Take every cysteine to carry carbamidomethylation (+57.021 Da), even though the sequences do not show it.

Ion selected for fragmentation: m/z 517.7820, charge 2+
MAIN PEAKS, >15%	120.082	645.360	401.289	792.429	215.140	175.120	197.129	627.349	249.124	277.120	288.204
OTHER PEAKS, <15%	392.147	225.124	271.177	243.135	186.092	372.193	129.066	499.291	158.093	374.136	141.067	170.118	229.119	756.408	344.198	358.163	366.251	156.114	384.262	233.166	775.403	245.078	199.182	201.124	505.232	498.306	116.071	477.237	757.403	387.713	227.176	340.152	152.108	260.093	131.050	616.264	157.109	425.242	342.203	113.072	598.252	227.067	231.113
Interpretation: ELFEDLLR [very strong]
Chemical formula: C47H75N11O15
Precursor mass error: +4.9 ppm
Protein: Spartin (SPART, Q8N0X7)
Observed mass: 1033.549 Da
Ion assignments:
- immonium F, 120.082
- y_1-H2O, 157.109
- y_1-NH3, 158.093
- y_1, 175.120
- int LL-CO, 199.182
- int DL-CO, 201.124
- a_2, 215.140
- b_2-H2O, 225.124
- int ED-H2O, 227.067
- int LL, 227.176
- int DL, 229.119
- b_2, 243.135
- int ED, 245.078
- int FE-CO, 249.124
- y_2-NH3, 271.177
- int FE, 277.120
- y_2, 288.204
- int EDL-H2O, 340.152
- int DLL, 342.203
- int EDL, 358.163
- b_3-H2O, 372.193
- int FED-H2O, 374.136
- y_3-NH3, 384.262
- y_6-H2O 2+, 387.713
- int FED, 392.147
- y_3, 401.289
- y_4-H2O, 498.306
- y_4-NH3, 499.291
- int LFED, 505.232
- b_5-H2O, 616.264
- y_5-H2O, 627.349
- y_5, 645.360
- y_6-NH3, 775.403
- y_6, 792.429

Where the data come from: The origin of the sample is Homo sapiens. For digestion, trypsin was used. Peptide fragmentation: HCD.